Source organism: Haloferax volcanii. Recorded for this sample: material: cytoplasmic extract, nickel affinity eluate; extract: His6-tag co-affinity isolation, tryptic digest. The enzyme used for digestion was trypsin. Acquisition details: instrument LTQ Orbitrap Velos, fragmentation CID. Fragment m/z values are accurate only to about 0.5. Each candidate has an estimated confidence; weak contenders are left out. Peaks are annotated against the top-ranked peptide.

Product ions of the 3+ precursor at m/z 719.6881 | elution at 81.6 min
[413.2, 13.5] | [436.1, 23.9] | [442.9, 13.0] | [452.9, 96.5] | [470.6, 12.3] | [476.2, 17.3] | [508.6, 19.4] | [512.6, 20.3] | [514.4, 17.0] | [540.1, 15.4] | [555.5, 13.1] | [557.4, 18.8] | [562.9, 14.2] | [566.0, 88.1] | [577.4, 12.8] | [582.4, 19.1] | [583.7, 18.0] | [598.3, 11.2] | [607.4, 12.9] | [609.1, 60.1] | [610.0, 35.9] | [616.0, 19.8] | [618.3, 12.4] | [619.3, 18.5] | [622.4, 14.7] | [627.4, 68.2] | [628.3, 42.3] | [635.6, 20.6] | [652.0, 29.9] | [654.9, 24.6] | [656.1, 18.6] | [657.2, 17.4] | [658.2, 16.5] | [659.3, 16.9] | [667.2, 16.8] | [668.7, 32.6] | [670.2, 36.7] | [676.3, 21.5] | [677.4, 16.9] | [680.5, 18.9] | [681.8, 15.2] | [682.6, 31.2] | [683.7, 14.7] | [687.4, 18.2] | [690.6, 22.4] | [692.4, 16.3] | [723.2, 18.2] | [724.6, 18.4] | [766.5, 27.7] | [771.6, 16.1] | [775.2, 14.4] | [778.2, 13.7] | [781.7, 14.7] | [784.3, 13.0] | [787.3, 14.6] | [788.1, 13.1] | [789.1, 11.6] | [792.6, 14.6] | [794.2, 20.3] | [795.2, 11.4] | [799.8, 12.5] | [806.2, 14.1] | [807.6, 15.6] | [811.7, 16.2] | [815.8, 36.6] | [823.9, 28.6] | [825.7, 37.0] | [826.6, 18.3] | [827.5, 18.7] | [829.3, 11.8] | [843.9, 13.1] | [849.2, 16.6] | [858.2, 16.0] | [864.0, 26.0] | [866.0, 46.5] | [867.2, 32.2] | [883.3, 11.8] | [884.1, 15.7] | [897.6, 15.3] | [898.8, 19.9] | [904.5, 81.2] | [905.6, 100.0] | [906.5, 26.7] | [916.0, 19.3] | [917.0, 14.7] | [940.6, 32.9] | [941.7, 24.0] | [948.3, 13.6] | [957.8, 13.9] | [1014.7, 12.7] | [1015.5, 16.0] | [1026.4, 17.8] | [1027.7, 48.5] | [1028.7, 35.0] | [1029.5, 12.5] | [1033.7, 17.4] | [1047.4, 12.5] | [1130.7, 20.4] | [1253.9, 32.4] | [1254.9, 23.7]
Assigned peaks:
m/z 577.4: y5+
m/z 692.4: y6+
m/z 807.6: y7+
m/z 904.5: y8+
m/z 452.9: y8++
m/z 1033.7: y9+
m/z 1130.7: y10+
m/z 566.0: y10++
m/z 825.7: b7+
m/z 940.6: b8+
m/z 1027.7: b9+
m/z 514.4: b9++
m/z 562.9: b10++
m/z 1253.9: b11+
m/z 627.4: b11++
m/z 667.2: y12++ or b12-H2O++
m/z 826.6: b7+ iso1
m/z 941.7: b8+ iso1
m/z 1028.7: b9+ iso1
m/z 1254.9: b11+ iso1
Rank 1: LREALEIDSPEPDDGM(ox)VVR (confident, 99%)
Formula: C90H149N25O34S
Calculated monoisotopic mass: 2156.0419 Da
Cleavages seen: 8 of 18
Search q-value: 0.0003
Residues whose order the peaks leave open: L1-I7, G15-R19